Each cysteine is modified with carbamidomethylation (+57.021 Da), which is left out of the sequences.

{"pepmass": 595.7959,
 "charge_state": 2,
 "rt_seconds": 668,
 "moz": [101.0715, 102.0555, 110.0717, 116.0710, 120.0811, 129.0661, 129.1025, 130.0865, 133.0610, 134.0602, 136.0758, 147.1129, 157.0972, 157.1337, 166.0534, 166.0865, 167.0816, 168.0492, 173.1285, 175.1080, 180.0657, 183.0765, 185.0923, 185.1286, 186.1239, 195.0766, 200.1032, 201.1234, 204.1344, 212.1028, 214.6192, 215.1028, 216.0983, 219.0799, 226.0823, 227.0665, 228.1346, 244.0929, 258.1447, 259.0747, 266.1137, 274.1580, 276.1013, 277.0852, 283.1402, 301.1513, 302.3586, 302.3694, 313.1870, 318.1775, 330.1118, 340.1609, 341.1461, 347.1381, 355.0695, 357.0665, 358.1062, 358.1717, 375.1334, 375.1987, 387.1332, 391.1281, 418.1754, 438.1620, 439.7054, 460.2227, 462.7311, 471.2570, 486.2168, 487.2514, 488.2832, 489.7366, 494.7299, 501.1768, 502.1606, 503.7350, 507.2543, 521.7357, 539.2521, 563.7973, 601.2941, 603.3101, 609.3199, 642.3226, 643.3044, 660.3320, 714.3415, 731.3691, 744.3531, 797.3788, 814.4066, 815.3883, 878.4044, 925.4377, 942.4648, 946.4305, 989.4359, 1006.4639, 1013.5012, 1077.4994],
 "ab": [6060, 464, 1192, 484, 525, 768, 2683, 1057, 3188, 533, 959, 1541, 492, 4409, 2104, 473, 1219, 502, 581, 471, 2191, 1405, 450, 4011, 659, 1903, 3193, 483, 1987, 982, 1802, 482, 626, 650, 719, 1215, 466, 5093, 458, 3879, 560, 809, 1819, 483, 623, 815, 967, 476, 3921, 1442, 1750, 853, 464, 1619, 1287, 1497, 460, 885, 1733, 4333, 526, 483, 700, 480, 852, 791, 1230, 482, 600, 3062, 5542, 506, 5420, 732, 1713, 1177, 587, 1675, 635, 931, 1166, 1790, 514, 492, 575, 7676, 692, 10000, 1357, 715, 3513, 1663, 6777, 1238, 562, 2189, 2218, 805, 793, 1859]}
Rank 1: IAQM[Oxidation]AGDLGNGK 99%
Modified residues: oxidation on M4 | Chemical formula: C48H83N15O18S | Theoretical neutral mass: 1189.5761 Da | Precursor mass error: +0.9 ppm | Matched intensity: 62% | Precursor neutral mass: 1189.577 Da | Termini: one end was not made by the enzyme | Order not shown by the fragments: none
Fragment ions: y8 731.3691; y7 660.3320; y9 878.4044; imm Q 101.0715; y5 488.2832; y10-H2O++ 494.7299; int AGD 244.0929; a2 157.1337; y4 375.1987; b2 185.1286; b3 313.1870; y9-CH4SO 814.4066; int AQ 200.1032; y1-H2O 129.1025; y10-NH3 989.4359; y2 204.1344; y11 1077.4994; int QM[Oxidation] 276.1013; y6 603.3101; int AQM[Oxidation] 347.1381; y1 147.1129; y3 318.1775; y10++ 503.7350; y1-NH3 130.0865; precursor-CH4SO++ 563.7973; y4-NH3 358.1717; y9++ 439.7054; y3-NH3 301.1513; y10 1006.4639; y11-CH4SO 1013.5012; b4 460.2227; int AG 129.0661; int AQM[Oxidation]A 418.1754; y8-NH3 714.3415; y2-H2O 186.1239; int M[Oxidation]A 219.0799; y11++ 539.2521; y11-CH4SO++ 507.2543; y7-NH3 643.3044; y10-CH4SO 942.4648; y7-H2O 642.3226; int M[Oxidation]AGD 391.1281; y5-NH3 471.2570

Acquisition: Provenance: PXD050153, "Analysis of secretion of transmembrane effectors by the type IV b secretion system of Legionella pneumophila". Source organism: Legionella pneumophila. Cleaved with trypsin. Peptides were fragmented with HCD and the spectra were recorded on Q Exactive.